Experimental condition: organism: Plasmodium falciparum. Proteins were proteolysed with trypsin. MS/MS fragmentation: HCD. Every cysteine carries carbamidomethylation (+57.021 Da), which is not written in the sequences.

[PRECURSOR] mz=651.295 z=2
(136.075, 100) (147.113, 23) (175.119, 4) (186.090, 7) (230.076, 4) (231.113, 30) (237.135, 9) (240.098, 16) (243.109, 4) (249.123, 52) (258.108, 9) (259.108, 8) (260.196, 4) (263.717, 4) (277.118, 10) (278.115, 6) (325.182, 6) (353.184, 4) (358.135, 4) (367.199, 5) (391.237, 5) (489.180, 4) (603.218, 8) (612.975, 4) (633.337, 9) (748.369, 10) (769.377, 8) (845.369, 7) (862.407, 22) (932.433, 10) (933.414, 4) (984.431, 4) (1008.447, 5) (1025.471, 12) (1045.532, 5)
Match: EFYNDNQMIK (0.99)
Calculated monoisotopic mass: 1300.5758 Da; Backbone bonds with an ion: 7 of 9; Residues the ladder does not order: E1-F2, N6-Q7
Fragment matches: [(136.08, "immonium Y"), (249.12, "a2"), (147.11, "y1"), (862.41, "y7"), (1025.47, "y8"), (277.12, "b2"), (748.37, "y6"), (633.34, "y5"), (259.11, "b2-H2O"), (278.12, "internal YN"), (1008.45, "y8-NH3"), (391.24, "y3"), (230.08, "internal ND"), (260.20, "y2"), (243.11, "internal NQ"), (358.14, "internal DNQ")]